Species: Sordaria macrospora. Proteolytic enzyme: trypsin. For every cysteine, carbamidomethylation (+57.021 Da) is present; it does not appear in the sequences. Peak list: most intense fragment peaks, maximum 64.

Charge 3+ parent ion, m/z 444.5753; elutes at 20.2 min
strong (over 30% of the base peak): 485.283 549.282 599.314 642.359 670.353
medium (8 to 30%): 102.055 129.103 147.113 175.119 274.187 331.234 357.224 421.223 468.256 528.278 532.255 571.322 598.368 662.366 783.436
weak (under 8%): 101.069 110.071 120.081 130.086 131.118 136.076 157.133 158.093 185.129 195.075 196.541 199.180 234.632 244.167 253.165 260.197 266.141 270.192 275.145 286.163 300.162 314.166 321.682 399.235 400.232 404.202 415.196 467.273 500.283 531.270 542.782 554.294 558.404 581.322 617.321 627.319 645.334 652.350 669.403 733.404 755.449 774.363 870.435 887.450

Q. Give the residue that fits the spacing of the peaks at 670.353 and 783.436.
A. That is a gap of 113.083, so it matches leucine or isoleucine (L/I) (residue mass 113.084).

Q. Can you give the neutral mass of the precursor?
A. 1330.704 Da. Working: subtract the proton mass 1.00728 from the m/z, then multiply by 3.

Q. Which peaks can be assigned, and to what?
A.
101.069: Q immonium
102.055: E immonium
157.133: AL-CO internal
158.093: y1-NH3
175.119: y1
185.129: AL internal
253.165: b2-NH3
270.192: b2
274.187: y2
275.145: y4++
300.162: b5++
357.224: y3-CH4SO
399.235: b3
415.196: REE internal
421.223: y3
485.283: y4-CH4SO
500.283: a4
528.278: b4
531.270: y4-H2O
532.255: y4-NH3
549.282: y4
571.322: a5
598.368: y5-CH4SO
599.314: b5
642.359: a6
645.334: y5-NH3
662.366: y5
669.403: y6-CH4SO
670.353: b6
733.404: y6
783.436: b7

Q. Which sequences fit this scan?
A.
1. LREEAALQM[Oxidation]VR	0.99

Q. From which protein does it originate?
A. Ribosome quality control complex subunit 1 (SMACR_08245, A0A8S8ZP20), residues 597 to 607.